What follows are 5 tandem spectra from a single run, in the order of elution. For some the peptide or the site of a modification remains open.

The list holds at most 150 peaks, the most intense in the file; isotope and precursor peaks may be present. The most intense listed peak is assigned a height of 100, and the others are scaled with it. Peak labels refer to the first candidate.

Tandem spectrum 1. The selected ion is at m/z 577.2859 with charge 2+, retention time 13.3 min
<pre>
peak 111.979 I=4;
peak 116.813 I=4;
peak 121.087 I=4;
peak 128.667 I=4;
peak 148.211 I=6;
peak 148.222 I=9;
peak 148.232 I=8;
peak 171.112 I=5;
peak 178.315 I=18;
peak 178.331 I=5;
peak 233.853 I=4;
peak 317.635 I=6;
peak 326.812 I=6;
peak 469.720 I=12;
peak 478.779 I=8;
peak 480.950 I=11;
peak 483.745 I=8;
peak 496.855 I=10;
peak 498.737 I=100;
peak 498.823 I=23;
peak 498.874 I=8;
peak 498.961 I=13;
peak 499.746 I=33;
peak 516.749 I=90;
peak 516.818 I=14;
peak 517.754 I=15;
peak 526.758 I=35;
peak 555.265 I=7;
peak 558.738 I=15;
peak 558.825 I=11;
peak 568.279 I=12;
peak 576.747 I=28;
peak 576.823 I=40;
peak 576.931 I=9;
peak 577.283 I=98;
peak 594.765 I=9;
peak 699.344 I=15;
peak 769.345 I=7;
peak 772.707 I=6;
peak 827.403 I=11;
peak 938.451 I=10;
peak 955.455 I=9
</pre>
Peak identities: -
Candidates, best first: not identified
Neutral mass: 1152.557 Da

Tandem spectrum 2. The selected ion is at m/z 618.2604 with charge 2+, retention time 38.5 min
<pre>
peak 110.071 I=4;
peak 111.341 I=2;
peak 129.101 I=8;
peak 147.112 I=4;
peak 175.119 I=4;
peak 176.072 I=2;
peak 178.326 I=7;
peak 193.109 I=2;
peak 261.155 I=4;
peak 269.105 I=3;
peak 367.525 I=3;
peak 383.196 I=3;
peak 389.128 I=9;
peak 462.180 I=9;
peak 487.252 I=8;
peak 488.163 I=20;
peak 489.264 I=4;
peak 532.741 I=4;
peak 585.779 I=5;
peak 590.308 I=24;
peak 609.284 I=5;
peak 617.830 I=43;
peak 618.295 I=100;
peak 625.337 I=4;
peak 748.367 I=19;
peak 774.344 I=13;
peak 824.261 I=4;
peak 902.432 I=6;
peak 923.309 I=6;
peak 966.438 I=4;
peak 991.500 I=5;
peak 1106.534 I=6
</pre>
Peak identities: -
Candidates, best first: unidentified
Neutral mass: 1234.506 Da

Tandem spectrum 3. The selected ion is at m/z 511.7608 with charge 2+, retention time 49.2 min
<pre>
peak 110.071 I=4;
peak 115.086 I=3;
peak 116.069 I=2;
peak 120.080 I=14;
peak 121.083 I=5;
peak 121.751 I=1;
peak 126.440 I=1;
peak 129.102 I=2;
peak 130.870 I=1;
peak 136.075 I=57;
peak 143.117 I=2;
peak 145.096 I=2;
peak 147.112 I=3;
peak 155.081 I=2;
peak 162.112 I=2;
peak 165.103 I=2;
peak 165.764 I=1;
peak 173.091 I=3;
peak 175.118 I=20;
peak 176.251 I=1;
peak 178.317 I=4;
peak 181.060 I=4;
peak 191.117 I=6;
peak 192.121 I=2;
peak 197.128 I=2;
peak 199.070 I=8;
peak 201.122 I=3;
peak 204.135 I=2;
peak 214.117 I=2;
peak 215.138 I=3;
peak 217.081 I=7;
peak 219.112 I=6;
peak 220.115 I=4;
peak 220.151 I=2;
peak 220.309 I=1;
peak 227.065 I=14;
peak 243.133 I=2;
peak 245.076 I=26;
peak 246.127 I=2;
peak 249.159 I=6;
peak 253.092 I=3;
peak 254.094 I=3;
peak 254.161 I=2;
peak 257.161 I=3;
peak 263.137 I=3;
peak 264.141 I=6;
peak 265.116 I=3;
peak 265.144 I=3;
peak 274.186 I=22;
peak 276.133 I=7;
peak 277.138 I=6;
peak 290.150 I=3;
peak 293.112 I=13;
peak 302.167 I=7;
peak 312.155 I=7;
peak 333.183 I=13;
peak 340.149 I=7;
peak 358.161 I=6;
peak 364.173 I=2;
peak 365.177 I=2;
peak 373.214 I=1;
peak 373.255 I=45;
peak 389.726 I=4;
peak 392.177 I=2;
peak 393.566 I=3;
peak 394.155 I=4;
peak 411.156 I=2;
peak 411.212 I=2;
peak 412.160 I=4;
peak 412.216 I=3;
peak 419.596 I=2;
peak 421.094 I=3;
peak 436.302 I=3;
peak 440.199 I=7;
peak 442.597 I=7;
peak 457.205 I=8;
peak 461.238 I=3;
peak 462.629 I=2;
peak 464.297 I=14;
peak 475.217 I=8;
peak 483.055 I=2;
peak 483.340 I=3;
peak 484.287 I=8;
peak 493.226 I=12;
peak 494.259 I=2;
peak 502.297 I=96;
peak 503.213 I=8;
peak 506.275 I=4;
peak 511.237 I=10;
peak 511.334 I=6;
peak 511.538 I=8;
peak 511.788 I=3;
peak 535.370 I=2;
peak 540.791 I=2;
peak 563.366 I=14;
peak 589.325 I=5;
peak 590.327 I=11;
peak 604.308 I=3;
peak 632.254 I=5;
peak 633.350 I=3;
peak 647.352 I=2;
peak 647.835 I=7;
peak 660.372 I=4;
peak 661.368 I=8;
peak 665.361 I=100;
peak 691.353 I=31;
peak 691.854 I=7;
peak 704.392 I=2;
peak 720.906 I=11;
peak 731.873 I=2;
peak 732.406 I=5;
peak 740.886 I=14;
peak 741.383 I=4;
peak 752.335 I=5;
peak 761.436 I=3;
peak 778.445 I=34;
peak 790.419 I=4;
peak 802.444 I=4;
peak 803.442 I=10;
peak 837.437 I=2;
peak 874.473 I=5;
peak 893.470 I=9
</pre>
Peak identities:
ion	m/z
immonium Y	136.075
y1	175.118
a2	217.081
b2-H2O	227.065
b2	245.076
y2-NH3	257.161
int(YE-CO)	265.116
y2	274.186
int(YE)	293.112
y5(2+)	333.183
b3-H2O	340.149
b3	358.161
y3	373.255
y6(2+)	389.726
y4-H2O	484.287
y4	502.297
b4-H2O	503.213
b5-H2O	632.254
y5-H2O	647.352
y5	665.361
y6	778.445
y7	893.470
Candidates, best first:
- EDLYEVVR, confident
Cleavages seen: 7 of 7; Neutral mass: 1021.507 Da; Order not shown by the fragments: none

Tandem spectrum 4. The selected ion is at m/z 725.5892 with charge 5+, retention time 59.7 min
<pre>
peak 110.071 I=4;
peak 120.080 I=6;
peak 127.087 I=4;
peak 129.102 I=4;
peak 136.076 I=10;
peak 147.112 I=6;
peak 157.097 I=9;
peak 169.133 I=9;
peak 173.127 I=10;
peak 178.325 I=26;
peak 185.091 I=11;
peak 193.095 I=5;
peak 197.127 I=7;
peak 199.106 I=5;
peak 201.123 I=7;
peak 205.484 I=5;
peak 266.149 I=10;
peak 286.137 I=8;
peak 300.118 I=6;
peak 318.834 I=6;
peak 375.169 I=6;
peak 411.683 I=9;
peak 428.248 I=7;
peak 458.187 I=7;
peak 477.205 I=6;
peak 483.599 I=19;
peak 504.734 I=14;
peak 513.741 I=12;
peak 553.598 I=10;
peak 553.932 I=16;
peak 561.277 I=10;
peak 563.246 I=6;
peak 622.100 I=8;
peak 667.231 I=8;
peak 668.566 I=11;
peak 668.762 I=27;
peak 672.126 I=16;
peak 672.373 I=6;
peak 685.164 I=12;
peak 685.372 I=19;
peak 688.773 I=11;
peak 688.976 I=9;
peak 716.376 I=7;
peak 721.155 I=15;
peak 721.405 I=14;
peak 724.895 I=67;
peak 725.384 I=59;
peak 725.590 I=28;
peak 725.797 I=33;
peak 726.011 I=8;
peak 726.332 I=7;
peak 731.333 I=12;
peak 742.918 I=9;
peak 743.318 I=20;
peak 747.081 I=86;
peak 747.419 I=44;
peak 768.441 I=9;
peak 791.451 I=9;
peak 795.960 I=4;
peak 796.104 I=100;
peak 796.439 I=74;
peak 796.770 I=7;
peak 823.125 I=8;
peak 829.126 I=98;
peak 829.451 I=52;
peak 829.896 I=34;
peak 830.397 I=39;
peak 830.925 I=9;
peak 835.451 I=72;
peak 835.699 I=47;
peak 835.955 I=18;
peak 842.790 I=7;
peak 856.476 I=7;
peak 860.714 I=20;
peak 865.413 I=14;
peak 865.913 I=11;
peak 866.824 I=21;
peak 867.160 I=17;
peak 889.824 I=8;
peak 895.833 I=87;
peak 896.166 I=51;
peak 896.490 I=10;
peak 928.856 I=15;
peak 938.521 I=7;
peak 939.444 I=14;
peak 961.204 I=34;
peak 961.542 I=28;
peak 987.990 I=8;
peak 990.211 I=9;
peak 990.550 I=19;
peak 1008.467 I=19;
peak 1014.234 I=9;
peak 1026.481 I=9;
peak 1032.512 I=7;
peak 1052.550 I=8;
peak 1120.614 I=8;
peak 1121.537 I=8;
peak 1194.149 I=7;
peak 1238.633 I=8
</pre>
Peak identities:
ion	m/z
immonium F	120.080
y1-H2O	129.102
y1	147.112
a2	157.097
int(PV-CO)	169.133
int(SI-CO)	173.127
b2	185.091
int(PV)	197.127
int(PT)	199.106
int(SI)	201.123
b3	286.137
int(PSD)	300.118
int(PSDAS)	458.187
y14(3+)	483.599
y32(5+)	668.566
y32(5+) isotope	668.762
y33(5+)	688.773
y33(5+) isotope	688.976
y14-NH3(2+)	716.376
prec(5+)	725.590
prec(5+) isotope	725.797
b8	743.318
y21(3+)	747.081
y21(3+) isotope	747.419
y7	768.441
y22(3+)	796.104
y22(3+) isotope	796.439
y22(3+) 2nd isotope	796.770
y23(3+)	829.126
y24(3+)	866.824
y24(3+) isotope	867.160
y25(3+)	895.833
y25(3+) isotope	896.166
y26(3+)	928.856
b10	939.444
y27(3+)	961.204
y27(3+) isotope	961.542
y28(3+)	990.211
y28(3+) isotope	990.550
b11-H2O	1008.467
b11	1026.481
b12-H2O	1121.537
b13	1238.633
Candidates, best first:
- SPTPSDASPVSIVFPSRPQPKPPQASLSPRPPSSK, probable
Cleavages seen: 13 of 34; Neutral mass: 3622.910 Da; Order not shown by the fragments: S1-P2, P4-A7, P15-K21, P22-S28, P29-S34

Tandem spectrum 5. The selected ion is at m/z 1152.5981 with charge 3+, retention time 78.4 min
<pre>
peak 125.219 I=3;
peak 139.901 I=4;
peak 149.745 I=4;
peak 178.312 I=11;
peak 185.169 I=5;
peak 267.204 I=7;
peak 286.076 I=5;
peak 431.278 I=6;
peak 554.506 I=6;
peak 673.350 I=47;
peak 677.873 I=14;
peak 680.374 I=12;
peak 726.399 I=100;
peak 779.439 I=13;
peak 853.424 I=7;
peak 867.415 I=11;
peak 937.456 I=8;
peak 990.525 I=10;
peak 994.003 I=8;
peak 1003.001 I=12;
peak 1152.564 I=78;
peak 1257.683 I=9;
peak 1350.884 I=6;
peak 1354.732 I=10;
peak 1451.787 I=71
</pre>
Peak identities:
ion	m/z
y7	673.350
y14(2+)	677.873
y15(2+)	726.399
b21-H2O(2+)	937.456
y10	990.525
b22-H2O(2+)	994.003
b22(2+)	1003.001
y13	1257.683
y14	1354.732
y15	1451.787
Candidates, best first:
- SALHPSAPTSQSGLDGGGITGLPPPAVAFVPPGTSSK, possible
Neutral mass: 3454.772 Da

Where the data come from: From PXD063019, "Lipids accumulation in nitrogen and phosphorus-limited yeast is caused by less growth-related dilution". Species listed for the study: Yarrowia lipolytica and Rhodotorula toruloides. Sample details: strain: IFO0880; material: cells; method: label-free data-dependent acquisition, Orbitrap Fusion Lumos. The proteins were cleaved with trypsin. The data were collected using HCD fragmentation.